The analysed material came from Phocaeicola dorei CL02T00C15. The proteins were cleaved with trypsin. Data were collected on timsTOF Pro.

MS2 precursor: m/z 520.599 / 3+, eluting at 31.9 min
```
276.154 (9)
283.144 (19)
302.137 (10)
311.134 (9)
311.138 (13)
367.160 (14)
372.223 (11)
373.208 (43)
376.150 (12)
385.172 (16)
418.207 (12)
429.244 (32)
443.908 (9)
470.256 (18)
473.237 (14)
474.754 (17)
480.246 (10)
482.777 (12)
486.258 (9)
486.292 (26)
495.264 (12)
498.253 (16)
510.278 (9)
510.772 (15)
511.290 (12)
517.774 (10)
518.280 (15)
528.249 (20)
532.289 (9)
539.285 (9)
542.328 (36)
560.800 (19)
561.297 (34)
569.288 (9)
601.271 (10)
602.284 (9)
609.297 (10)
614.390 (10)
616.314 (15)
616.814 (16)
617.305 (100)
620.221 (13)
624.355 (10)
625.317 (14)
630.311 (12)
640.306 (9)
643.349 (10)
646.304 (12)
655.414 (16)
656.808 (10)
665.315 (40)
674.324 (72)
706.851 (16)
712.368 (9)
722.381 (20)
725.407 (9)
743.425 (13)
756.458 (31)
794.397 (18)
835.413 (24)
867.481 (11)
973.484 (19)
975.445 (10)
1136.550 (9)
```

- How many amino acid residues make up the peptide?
  The peptide has 13 residues.

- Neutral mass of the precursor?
  M = (m/z − 1.00728) × 3 = 1558.775 Da.

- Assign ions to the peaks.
  y4 = 528.25, y5 = 665.32, y7 = 835.41, y7^2 = 418.21, y8^2 = 474.75, y9^2 = 510.28, y10^2 = 560.80, y11^2 = 625.32, y12^2 = 706.85, b2 = 311.14, y11-H2O^2 = 616.31, y11-NH3^2 = 616.81, a2 = 283.14, internal-ETA = 302.14

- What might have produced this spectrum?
    FYETALGLHESHR	90%

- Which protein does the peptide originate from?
  Lactoylglutathione lyase (GKD17_09035, A0A858XLJ3), residues 23 to 35; number of other genes with the same peptide: 2.

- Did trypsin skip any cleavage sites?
  No.

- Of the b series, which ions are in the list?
  b2.

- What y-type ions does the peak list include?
  y4, y5, y7, y8, y9, y10, y11 and y12.